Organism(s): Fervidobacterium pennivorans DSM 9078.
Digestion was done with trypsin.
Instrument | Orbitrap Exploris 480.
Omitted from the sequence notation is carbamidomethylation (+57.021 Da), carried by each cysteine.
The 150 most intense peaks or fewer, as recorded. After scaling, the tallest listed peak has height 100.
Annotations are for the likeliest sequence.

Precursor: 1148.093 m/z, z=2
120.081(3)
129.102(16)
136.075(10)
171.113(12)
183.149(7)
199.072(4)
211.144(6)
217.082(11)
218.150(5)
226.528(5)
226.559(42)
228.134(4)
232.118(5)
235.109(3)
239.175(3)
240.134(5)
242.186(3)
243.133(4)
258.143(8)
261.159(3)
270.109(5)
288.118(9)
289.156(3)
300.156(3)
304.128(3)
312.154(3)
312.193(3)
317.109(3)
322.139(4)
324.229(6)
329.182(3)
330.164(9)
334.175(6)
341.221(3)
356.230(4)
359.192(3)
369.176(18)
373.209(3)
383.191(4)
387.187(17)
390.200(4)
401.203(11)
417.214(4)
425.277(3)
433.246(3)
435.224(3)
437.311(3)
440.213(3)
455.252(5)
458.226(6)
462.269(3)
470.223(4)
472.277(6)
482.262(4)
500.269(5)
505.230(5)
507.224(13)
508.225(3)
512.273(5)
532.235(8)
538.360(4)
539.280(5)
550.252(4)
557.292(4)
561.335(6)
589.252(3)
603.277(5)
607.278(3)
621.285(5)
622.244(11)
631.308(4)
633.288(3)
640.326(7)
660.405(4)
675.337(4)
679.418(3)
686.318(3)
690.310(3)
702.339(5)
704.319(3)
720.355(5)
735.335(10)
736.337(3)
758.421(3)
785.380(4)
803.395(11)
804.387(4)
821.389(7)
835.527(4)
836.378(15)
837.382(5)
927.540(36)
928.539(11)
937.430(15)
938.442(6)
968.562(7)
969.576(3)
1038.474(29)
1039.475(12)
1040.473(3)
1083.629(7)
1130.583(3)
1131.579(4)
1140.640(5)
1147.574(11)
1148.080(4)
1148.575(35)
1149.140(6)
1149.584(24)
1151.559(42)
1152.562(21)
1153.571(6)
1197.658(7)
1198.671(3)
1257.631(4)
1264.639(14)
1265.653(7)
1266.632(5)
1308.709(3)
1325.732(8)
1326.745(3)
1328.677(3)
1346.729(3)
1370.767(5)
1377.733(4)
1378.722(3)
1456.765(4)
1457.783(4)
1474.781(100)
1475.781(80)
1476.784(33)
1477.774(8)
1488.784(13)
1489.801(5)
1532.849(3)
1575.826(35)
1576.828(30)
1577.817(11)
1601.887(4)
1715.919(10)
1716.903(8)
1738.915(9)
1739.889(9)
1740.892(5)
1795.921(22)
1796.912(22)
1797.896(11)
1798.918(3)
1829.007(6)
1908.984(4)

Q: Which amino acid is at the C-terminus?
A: That is lysine (K).

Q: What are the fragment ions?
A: {"129.102": "y1-H2O", "136.075": "imm Y", "171.113": "b2", "183.149": "int PL-CO", "199.072": "int SE-H2O", "211.144": "int PL", "217.082": "int SE", "218.150": "y2", "240.134": "b3-H2O", "243.133": "int EL", "258.143": "b3", "270.109": "int ASE-H2O", "288.118": "int ASE", "300.156": "int ELG", "304.128": "int GYT-H2O", "312.193": "int TPL", "322.139": "int GYT", "324.229": "int PLI", "329.182": "y3-H2O", "330.164": "y3-NH3", "334.175": "int LGY", "359.192": "a4", "369.176": "b4-H2O", "387.187": "b4", "401.203": "int ASEL", "425.277": "int TPLI", "435.224": "int LGYT", "437.311": "int PLIL", "472.277": "a5", "482.262": "b5-H2O", "500.269": "b5", "507.224": "y4", "508.225": "y4 iso1", "538.360": "int PLILT", "539.280": "b6-H2O", "557.292": "b6", "622.244": "y5", "702.339": "b7-H2O", "720.355": "b7", "735.335": "y6", "736.337": "y6 iso1", "803.395": "b8-H2O", "821.389": "b8", "836.378": "y7", "837.382": "y7 iso1", "937.430": "y8", "938.442": "y8 iso1", "1038.474": "y9", "1039.475": "y9 iso1", "1040.473": "y9 iso2", "1151.559": "y10", "1152.562": "y10 iso1", "1153.571": "y10 iso2", "1264.639": "y11", "1265.653": "y11 iso1", "1377.733": "y12", "1456.765": "y13-H2O", "1474.781": "y13", "1475.781": "y13 iso1", "1476.784": "y13 iso2", "1575.826": "y14", "1576.828": "y14 iso1", "1738.915": "y15", "1795.921": "y16", "1796.912": "y16 iso1", "1908.984": "y17"}

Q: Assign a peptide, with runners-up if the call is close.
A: VASELGYTPLILTTTLDCEAK (0.99)

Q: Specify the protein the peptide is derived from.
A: glycerate 2-kinase (Ferpe_1487, H9UDG3), residues 270 to 290.

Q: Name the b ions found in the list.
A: b2, b3, b4, b5, b6, b7 and b8.

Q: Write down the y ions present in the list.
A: y2, y4, y5, y6, y7, y8, y9, y10, y11, y12, y13, y14, y15, y16 and y17.